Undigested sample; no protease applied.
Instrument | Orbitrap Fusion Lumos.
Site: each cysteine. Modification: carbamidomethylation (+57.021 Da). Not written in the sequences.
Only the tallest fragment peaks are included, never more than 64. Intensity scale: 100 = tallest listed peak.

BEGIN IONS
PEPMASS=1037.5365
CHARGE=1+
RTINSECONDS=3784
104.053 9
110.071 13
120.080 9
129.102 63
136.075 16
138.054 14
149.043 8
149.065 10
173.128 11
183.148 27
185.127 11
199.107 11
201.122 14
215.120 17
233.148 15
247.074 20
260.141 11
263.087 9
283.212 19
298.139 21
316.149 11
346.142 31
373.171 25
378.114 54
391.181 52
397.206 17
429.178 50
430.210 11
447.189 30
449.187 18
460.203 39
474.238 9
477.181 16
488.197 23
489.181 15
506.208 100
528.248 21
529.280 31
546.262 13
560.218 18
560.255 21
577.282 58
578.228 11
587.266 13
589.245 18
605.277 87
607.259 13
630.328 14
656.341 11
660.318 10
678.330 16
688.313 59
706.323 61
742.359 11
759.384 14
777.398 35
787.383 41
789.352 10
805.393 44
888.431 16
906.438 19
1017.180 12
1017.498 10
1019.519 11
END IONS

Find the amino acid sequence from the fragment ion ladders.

The precursor at m/z 1037.5365, charge 1+, has a neutral mass of 1036.529 Da.

b-ion series, N-terminus onward, starting at 1.007 (a proton):
b2 260.141: +259.134 = possibly K + M
b3 391.181: +131.040 = M
b4 506.208: +115.027 = D
b5 605.277: +99.069 = V
b6 706.323: +101.046 = T
b7 805.393: +99.070 = V
b8 906.438: +101.045 = T
Mass difference, last b ion to MH+ minus H2O: 113.09 = L/I

Reading, N- to C-terminus: (259.134 Da)MDVTVTL (unresolved stretches are given as masses). Leu and Ile weigh the same, so both are written L.

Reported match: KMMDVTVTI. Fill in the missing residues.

KM weighs 259.135, for the gap of 259.134.
Its calculated mass is 1036.530 Da, and the precursor gives 1036.529.

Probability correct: 0.99
Fragment annotation: 104.053 (immonium M), 233.148 (y2), 260.141 (b2), 298.139 (internal DVT-H2O), 316.149 (internal DVT), 346.142 (internal MDV), 378.114 (internal MMD), 391.181 (b3), 447.189 (internal MDVT), 477.181 (internal MMDV), 488.197 (b4-H2O), 489.181 (b4-NH3), 506.208 (b4), 577.282 (a5), 587.266 (b5-H2O), 605.277 (b5), 678.330 (a6), 688.313 (b6-H2O), 706.323 (b6), 777.398 (a7), 787.383 (b7-H2O), 805.393 (b7), 888.431 (b8-H2O), 906.438 (b8), 1019.519 (precursor-H2O)